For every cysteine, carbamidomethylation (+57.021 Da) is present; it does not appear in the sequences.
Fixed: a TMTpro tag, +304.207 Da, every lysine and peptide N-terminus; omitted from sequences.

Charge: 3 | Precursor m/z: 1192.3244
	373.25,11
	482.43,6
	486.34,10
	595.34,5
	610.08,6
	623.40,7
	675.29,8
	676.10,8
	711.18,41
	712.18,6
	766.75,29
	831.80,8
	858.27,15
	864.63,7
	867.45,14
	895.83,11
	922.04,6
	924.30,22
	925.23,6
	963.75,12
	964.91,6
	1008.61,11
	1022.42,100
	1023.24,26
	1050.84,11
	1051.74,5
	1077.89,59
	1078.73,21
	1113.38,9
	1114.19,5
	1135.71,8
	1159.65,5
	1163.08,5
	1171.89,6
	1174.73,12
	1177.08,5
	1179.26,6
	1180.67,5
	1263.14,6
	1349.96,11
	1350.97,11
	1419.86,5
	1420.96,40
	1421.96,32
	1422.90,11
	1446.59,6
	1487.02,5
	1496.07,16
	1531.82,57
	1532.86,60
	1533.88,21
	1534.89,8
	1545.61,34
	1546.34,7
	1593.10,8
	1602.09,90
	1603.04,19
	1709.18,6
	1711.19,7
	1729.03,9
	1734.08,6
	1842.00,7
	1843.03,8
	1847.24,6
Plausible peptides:
  KLISPAMAPGSAGGPVPGGN[+0.9840]SSSSSSVVIPTR (weak)
Annotation:
y3	373.25
y4	486.34
y16	1532.86
y16++	766.75
y18	1729.03
y20++	922.04
y24++	1077.89
y25++	1113.38
y26++	1179.26
y28++	1263.14
y31++	1419.86
b3	963.75
b3++	482.43
b4	1050.84
b6++	610.08
b7	1349.96
b8	1420.96
b8++	711.18
b11++	831.80
b12++	867.45
b13++	895.83
b14	1847.24
b14++	924.30
b16++	1022.42
b26++	1446.59
b27++	1496.07
b28++	1545.61
b29++	1602.09
b12-H2O++	858.27
b27-H2O++	1487.02
b29-H2O++	1593.10
b3 iso1	964.91
b4 iso1	1051.74
b7 iso1	1350.97
b8 iso1	1421.96
y16 iso1	1533.88

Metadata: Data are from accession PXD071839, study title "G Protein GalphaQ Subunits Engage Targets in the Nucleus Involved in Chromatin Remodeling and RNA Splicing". The sample comes from Homo sapiens. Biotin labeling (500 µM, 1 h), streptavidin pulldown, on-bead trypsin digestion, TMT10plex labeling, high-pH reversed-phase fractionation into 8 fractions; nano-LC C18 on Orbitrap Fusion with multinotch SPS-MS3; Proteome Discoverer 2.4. The sample: strain: HEK293A; material: cells; extract: streptavidin pulldown of biotinylated proteins; multiplexed conditions: Galphaq(Q209L)-TurboID, Galphaq(wild type)-TurboID, TurboID-CaaX control. The enzyme used for digestion was trypsin. Fragmentation was carried out by CID, with Orbitrap Fusion as the instrument. Fragment masses are of low resolution, good to about 0.5 m/z.